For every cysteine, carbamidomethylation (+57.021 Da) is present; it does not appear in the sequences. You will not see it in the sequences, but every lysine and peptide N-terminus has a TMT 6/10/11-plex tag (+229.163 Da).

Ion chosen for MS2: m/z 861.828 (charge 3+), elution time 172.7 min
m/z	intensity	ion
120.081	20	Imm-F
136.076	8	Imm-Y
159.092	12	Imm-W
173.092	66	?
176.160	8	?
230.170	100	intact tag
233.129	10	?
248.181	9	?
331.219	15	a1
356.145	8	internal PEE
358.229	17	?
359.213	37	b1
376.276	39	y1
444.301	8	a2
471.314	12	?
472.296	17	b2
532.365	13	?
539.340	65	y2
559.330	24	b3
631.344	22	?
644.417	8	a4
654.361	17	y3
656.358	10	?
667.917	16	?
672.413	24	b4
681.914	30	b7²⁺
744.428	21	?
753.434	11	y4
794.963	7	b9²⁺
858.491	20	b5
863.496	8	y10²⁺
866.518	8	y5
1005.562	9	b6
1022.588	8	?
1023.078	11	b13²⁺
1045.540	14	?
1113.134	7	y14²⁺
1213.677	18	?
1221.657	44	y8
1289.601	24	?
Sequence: EISLWFKPEELVDYK, probability 99%
Modifications: only the fixed ones
Backbone bonds with an ion: 13 of 14
Organism: Homo sapiens
Residues whose order the peaks leave open: P8-E9

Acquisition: Source organism: Homo sapiens. Experimental condition: material: lung tissue; clinical group: never-smoker lung adenocarcinoma without EGFR or ALK alteration; extract: tryptic peptides, high-pH reversed-phase fraction, global proteome; fraction: 9. Protein cleavage by trypsin. Which instrument and fragmentation? Q Exactive and HCD.